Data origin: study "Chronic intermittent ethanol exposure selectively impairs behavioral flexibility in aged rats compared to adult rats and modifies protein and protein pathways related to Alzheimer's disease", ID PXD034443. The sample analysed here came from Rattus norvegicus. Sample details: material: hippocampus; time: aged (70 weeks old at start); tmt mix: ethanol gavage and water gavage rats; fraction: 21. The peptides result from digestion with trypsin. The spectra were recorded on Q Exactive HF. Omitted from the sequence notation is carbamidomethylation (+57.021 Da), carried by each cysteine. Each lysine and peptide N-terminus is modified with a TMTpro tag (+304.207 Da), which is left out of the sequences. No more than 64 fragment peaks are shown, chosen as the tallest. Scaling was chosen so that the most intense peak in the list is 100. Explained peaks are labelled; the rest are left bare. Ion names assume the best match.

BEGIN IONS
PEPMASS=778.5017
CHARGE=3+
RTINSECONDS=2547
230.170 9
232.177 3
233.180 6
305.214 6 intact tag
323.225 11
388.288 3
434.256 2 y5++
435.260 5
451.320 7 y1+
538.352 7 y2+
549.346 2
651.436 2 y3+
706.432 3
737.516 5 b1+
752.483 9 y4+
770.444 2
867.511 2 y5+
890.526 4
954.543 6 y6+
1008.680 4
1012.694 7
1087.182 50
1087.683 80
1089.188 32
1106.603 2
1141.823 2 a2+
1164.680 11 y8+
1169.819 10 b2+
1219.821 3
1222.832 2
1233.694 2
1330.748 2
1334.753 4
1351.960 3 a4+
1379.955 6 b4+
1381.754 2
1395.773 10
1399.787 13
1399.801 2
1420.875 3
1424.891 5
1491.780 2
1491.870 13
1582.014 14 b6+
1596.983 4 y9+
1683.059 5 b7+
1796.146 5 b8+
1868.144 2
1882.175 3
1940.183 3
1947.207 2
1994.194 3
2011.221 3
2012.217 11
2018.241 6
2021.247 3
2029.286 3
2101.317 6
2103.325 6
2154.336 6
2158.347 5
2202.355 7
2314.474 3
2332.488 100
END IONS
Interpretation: KKPISDTISK
Confidence: very high, 99%
Modifications: only the fixed ones | Monoisotopic mass: 2332.4836 Da | Bonds covered: 8 of 9 | Source protein: Formin 2 (Fmn2, A0A8I6AUE2) | Location: 1211-1220 | Protein's organism: Rattus norvegicus | Residues whose order the peaks leave open: P3-I4